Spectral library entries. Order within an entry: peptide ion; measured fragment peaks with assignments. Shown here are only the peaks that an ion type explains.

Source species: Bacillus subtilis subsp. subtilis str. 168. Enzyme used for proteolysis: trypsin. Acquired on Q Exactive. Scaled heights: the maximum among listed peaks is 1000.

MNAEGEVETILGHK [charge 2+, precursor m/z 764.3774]
104.053|589 = immonium M
110.071|173 = immonium H
129.102|98 = y1-H2O
147.113|206 = y1
186.087|101 = internal NA
218.094|97 = a2
229.064|142 = b2-NH3
246.091|1000 = b2
315.128|144 = internal NAE
317.127|491 = b3
341.191|258 = y3
454.278|248 = y4
797.451|290 = y7
896.520|225 = y8
1025.543|93 = y9
1082.583|397 = y10
1211.616|282 = y11
1282.656|133 = y12
Certainty: 99%

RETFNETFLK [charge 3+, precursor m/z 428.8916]
102.056|88 = immonium E
112.088|27 = immonium R-NH3
120.081|1000 = immonium F
129.103|289 = y1-H2O
130.087|236 = y1-NH3
147.113|237 = y1
260.197|144 = y2
286.151|110 = b2
359.203|88 = a3
369.185|34 = b3-H2O
387.199|271 = b3
407.266|49 = y3
506.271|77 = a4
508.314|65 = y4
534.264|96 = b4
Certainty: 99%

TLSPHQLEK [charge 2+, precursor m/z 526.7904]
101.072|67 = immonium Q
102.056|52 = immonium E
110.072|250 = immonium H
129.103|212 = y1-H2O
130.087|177 = y1-NH3
147.113|219 = y1
187.145|1000 = a2
201.125|22 = internal LS
215.140|325 = b2
235.119|59 = internal PH
258.145|136 = y2-H2O
266.125|48 = internal HQ
276.155|140 = y2
302.173|29 = b3
363.177|42 = internal PHQ
379.211|39 = internal HQL
389.241|34 = y3
410.720|28 = y7-H2O²⁺
450.208|22 = internal SPHQ
476.260|32 = internal PHQL
500.271|25 = y4-NH3
508.251|38 = internal HQLE
517.300|69 = y4
654.357|361 = y5
664.348|20 = b6
751.410|382 = y6
838.443|322 = y7
Certainty: 99%